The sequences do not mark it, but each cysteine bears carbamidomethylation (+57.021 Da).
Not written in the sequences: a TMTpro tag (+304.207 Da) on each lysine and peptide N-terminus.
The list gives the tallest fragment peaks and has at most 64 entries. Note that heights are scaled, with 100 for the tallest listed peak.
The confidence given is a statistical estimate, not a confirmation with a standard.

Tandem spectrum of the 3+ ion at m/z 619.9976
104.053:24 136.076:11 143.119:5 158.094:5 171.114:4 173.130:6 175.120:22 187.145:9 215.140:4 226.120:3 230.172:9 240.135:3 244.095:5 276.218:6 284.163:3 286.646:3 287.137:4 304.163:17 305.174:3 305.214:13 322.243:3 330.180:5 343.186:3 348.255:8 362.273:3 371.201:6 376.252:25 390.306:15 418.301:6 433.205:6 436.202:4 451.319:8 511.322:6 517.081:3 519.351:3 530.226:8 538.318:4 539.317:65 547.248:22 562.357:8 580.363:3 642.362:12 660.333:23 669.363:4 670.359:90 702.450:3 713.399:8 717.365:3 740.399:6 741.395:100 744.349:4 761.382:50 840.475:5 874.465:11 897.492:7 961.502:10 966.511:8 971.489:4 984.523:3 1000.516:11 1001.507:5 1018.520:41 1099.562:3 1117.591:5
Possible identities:
* AYMAVGSLTINEER (confidence 99%)
PTMs: only the fixed ones
Molecular formula: C74[13C]7H133N19[15N]2O26S
Matched intensity: 82%
Cleavages seen: 13 of 13
Protein match: Glutamate receptor ionotropic, NMDA 2B (Grin2b, Q01097)
Location: 506-519
Species: Mus musculus
Observed mass: 1856.971 Da
Order not fixed by the main ion series: none
Peak assignments: M immonium 104.053; Y immonium 136.076; internal-AV-CO 143.119; y1-NH3 158.094; internal-AV 171.114; y1 175.120; internal-LT-CO 187.145; internal-LT 215.140; internal-NE 244.095; y2-NH3 287.137; y2 304.163; cleaved tag 305.214; a1 348.255; b1 376.252; y3 433.205; a2 511.322; y4-NH3 530.226; b2 539.317; y4 547.248; a3 642.362; y5 660.333; b3 670.359; a4 713.399; b4 741.395; y6-NH3 744.349; y6 761.382; b5 840.475; y7 874.465; b6 897.492; y8 961.502; b7-H2O 966.511; b7 984.523; y9-H2O 1000.516; y9 1018.520; y10 1117.591

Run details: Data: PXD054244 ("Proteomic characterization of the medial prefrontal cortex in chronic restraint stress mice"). Sample: Mus musculus. Protease for the digest: trypsin. Mass spectrometer used: Orbitrap Fusion Lumos.